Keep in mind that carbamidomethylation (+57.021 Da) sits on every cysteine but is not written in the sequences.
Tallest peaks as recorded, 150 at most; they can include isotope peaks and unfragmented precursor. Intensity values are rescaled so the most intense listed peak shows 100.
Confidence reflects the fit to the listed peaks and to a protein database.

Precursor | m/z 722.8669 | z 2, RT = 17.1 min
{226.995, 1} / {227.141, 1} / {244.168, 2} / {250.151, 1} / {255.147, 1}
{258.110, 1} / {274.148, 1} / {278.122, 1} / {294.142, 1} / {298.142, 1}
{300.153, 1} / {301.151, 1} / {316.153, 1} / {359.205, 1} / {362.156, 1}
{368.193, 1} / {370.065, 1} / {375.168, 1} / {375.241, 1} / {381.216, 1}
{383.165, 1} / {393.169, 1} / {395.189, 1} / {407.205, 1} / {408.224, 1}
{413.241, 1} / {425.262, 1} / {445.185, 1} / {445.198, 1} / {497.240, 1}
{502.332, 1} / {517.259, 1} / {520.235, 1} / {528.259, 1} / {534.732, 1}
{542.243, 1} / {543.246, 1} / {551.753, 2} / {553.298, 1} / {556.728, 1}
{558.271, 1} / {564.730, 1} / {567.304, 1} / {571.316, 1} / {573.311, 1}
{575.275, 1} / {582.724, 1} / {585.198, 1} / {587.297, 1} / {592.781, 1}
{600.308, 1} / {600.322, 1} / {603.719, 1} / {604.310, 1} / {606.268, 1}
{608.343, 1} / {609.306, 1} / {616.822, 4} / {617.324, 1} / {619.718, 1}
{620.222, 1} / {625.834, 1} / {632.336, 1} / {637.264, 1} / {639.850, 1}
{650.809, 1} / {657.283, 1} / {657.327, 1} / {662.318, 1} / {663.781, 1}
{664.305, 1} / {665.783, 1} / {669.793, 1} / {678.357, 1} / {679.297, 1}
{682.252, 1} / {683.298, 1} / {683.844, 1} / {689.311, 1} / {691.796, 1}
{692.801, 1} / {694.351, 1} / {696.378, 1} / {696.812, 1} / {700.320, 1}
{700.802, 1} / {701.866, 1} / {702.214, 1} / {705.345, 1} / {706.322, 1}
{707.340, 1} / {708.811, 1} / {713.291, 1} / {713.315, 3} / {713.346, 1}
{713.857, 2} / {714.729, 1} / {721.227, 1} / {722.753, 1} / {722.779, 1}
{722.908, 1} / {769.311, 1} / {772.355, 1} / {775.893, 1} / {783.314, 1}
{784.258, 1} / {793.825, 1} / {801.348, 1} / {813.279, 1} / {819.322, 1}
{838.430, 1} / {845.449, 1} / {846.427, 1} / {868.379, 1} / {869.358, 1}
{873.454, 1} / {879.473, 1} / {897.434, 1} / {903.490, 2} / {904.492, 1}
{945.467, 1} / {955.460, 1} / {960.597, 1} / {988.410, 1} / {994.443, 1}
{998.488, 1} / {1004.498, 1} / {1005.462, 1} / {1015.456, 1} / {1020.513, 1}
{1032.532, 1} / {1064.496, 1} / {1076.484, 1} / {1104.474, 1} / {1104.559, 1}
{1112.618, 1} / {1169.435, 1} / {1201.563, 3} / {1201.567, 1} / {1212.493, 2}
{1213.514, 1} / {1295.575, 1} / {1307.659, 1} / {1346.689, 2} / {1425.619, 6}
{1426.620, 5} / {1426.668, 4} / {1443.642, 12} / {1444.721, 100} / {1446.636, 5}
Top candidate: PDSLEFRPCVPK, 0.90
PTMs: only the fixed ones
Theoretical neutral mass: 1443.7180 Da
Intensity explained: 53%
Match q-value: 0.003
Species: Akkermansia muciniphila
Measured neutral mass: 1443.719 Da
Termini: one end was not made by the enzyme
Order taken from the database: P1-D2, P8-C9, P11-K12
Peak annotations: y2-NH3 227.141, y2 244.168, b4-H2O 395.189, b5 542.243, b9 2+ 551.753, y9 2+ 573.311, b10-NH3 2+ 592.781, y5 600.308, y10 2+ 616.822, y10 2+ M+1 617.324, b6 689.311, precursor-H2O 2+ 713.857, y7 903.490, y7 M+1 904.492, y8 1032.532, b10 1201.563, precursor 1444.721

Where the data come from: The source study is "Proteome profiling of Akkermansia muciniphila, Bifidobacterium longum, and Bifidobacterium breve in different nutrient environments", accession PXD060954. Organism(s): Akkermansia muciniphila ATCC BAA-835. The proteins were cleaved with trypsin. Spectra were acquired on timsTOF Pro.